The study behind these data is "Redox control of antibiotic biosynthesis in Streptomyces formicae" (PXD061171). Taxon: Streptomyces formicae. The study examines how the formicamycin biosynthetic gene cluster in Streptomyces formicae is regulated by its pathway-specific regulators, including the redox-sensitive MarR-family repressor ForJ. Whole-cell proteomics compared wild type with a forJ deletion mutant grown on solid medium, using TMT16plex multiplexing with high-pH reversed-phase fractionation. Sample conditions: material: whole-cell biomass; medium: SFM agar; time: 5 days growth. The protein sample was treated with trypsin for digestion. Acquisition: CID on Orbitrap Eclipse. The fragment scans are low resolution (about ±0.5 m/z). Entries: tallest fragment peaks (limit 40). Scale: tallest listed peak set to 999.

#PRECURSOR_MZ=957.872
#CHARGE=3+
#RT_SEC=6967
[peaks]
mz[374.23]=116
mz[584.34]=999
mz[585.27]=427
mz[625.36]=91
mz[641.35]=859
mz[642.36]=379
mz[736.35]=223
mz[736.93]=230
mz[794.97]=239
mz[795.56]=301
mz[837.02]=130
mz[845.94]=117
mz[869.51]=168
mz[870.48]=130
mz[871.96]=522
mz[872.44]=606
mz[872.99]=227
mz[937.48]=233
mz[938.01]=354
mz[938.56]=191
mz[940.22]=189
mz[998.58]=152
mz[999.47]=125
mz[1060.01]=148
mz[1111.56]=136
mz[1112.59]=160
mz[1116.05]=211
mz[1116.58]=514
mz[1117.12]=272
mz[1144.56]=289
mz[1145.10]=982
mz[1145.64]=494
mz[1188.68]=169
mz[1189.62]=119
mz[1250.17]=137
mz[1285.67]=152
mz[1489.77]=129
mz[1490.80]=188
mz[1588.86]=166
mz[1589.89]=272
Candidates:
1. (+304.21)-ALESLEQLSTLVTAIEDLGPIAQR, highly likely
Modifications: a TMTpro tag on the N-terminus | Formula: C120[13C]7H216N30[15N]2O42 | Monoisotopic mass: 2870.5925 Da | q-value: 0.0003 | Protein match: HTH tetR-type domain-containing protein (KY5_5530, A0A291QG61) | Residues: 183-206 | Order not shown by the fragments: A1-L8, S9-L11, P20-I21, Q23-R24
Ion assignments: 374.23 [y3], 584.34 [y5], 641.35 [y6], 869.51 [y8], 998.58 [y9], 1111.56 [y10], 1188.68 [b8], 1489.77 [b11], 1588.86 [b12], 794.97 [b12++], 845.94 [b13++], 938.01 [b15++], 1060.01 [b17++], 1116.58 [b18++], 1145.10 [b19++], 1250.17 [b21++], 1285.67 [b22++], 736.35 [y7-H2O], 871.96 [b14-H2O++], 585.27 [y5 M+1], 1189.62 [b8 M+1]